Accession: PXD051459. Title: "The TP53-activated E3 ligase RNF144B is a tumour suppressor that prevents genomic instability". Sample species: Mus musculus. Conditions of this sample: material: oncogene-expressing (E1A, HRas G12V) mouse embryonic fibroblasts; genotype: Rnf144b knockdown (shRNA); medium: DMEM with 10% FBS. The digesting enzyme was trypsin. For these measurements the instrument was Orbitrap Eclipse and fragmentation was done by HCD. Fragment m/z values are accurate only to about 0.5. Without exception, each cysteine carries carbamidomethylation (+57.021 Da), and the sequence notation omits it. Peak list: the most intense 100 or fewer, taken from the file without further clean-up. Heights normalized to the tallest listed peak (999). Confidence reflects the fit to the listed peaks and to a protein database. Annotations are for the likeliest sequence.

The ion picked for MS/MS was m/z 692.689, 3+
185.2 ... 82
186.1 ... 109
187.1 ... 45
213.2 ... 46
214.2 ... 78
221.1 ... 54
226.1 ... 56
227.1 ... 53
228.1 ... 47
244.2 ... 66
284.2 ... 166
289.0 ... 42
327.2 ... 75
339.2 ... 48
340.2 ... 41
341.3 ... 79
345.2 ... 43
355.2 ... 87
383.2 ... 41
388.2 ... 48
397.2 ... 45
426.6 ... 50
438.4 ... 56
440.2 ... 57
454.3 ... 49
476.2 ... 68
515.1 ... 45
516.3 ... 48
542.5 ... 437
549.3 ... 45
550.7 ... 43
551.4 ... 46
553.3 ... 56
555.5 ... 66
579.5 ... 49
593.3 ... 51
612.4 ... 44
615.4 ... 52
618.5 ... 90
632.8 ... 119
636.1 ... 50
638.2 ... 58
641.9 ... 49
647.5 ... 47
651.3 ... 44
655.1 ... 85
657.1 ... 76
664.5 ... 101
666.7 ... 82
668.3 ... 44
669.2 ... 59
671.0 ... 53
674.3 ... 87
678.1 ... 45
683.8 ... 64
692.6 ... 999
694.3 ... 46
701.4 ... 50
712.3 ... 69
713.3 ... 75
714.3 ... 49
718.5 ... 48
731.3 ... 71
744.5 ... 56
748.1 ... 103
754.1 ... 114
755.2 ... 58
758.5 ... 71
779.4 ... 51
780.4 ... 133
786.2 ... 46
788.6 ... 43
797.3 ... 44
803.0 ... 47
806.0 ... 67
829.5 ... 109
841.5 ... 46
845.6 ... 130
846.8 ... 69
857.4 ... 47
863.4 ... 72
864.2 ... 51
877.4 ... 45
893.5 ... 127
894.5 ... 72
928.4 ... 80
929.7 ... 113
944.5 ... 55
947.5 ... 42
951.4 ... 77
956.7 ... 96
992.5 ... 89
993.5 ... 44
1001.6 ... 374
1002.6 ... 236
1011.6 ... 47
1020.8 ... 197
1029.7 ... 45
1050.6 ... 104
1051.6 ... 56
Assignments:
289.0,y2 +NR
388.2,y3 +V
516.3,y4 +K
615.4,y5 +V
744.5,y6 +E
542.5,y9++ +ILN
636.1,y11++ +GE
664.5,y12++ +G
863.4,b8
992.5,b9 +E
553.3,b10++ +I
993.5,b9 M+1
Ranked matches:
1) YHLGDYGGEILNEVKVNR: firm
PTMs: none
Elemental formula: C92H142N26O29
Monoisotopic mass: 2075.0436 Da
Explained intensity: 13%
Residues the ladder does not order: Y1-Y6, L11-N12, N17-R18